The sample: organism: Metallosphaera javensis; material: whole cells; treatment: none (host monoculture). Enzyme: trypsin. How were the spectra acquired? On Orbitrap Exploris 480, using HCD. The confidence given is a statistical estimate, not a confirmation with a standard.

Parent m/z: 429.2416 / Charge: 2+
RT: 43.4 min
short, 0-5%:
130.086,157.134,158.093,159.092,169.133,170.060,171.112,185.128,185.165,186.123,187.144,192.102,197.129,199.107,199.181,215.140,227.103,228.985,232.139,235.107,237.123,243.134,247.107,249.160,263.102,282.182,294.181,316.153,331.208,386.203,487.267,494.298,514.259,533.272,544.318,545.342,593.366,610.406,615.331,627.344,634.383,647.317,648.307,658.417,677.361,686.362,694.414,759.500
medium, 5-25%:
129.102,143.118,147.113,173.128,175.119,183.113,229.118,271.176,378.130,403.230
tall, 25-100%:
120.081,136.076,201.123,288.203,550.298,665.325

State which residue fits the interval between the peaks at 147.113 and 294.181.
The distance between the peaks is 147.068, which fits the residue mass of phenylalanine (F), 147.068.

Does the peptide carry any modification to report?
No.

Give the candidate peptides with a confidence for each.
YTVSLFK
How sure: firm, 98%

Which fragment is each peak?
- imm. F, 120.081
- y1-H2O, 129.102
- y1-NH3, 130.086
- imm. Y, 136.076
- y1, 147.113
- a2, 237.123
- b2-H2O, 247.107
- y2, 294.181
- y4, 494.298
- y5, 593.366
- y6, 694.414

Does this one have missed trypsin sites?
Missed sites: 0.

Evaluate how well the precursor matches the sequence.
The m/z should be 429.2420 in theory, so the error is -0.9 ppm.